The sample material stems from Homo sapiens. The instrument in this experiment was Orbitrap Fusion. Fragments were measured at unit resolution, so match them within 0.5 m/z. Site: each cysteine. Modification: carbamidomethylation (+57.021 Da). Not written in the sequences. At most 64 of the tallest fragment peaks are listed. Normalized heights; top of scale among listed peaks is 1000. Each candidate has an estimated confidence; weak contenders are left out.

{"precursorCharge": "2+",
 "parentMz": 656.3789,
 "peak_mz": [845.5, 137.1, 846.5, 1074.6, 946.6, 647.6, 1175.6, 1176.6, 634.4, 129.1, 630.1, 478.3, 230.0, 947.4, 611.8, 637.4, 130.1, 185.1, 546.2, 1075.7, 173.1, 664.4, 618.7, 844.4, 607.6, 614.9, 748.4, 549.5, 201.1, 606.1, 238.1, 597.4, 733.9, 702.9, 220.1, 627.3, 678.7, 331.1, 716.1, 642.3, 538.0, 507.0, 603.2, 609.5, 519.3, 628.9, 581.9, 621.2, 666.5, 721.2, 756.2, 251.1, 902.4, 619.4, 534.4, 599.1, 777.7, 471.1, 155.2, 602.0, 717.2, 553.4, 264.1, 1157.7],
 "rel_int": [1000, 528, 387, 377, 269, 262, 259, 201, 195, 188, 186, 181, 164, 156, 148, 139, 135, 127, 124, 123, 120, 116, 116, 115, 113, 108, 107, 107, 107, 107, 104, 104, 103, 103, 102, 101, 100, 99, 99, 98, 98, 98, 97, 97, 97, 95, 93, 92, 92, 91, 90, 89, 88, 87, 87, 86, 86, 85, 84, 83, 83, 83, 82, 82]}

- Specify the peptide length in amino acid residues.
  12 amino acid residues.

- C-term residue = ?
  Arginine, i.e. R.

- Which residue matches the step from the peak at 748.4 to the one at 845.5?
  Gap: 97.1 | Match: proline (P) | Residue mass: 97.1

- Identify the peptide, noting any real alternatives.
  K(+8.01)TQTPAAQPVPR(+10.01)
ID confidence: 99%

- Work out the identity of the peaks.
  185.1,y1
220.1,b2-H2O
238.1,b2
264.1,y2-H2O
478.3,y4
546.2,b5-H2O
647.6,precursor-H2O^2
748.4,y7
845.5,y8
846.5,y8 iso1
946.6,y9
947.4,y9 iso1
1074.6,y10
1075.7,y10 iso1
1175.6,y11
1176.6,y11 iso1